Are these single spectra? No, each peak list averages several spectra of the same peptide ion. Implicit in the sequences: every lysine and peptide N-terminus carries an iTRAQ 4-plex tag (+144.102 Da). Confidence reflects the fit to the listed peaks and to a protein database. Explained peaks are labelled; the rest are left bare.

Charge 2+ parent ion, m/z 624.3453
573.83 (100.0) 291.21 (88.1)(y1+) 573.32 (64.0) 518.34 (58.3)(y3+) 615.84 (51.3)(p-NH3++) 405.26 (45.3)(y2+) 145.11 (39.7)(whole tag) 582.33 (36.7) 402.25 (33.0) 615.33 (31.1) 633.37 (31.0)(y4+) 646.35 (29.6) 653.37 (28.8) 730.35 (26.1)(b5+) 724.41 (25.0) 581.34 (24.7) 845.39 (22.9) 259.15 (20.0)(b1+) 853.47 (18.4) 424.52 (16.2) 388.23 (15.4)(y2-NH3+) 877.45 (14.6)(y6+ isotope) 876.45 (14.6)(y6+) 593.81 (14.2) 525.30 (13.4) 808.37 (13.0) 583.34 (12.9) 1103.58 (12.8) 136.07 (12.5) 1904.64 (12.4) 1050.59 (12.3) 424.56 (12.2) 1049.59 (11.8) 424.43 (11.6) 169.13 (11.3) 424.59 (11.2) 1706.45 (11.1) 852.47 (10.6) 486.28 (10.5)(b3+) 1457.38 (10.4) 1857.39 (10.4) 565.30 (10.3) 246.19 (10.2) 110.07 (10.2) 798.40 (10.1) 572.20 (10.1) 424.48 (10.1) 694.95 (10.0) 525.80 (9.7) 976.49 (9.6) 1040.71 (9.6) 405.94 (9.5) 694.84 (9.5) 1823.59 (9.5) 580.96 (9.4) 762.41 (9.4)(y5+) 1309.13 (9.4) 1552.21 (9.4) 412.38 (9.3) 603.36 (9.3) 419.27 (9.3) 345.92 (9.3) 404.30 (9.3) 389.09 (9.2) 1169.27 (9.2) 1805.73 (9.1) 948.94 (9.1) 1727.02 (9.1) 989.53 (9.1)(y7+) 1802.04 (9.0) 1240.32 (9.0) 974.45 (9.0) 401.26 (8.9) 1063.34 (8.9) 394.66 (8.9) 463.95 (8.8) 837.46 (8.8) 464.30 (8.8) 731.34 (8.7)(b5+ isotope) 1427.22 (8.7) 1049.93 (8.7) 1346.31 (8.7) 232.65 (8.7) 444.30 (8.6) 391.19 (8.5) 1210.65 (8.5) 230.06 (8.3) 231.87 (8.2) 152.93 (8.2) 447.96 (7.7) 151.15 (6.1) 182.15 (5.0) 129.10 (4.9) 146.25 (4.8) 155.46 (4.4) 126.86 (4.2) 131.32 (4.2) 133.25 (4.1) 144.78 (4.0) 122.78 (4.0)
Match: NINEDINK
P(correct): 99%
Alternative assignments: none close
Modified residues: only the fixed ones | Formula: C47[13C]6H90N14[15N]2O18 | Calculated mass: 1246.6761 Da | Explained intensity: 29% | Backbone bonds with an ion: 7 of 7 | Residues whose order the peaks leave open: none

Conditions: Material from Plasmodium falciparum was analysed. Fragmentation = HCD.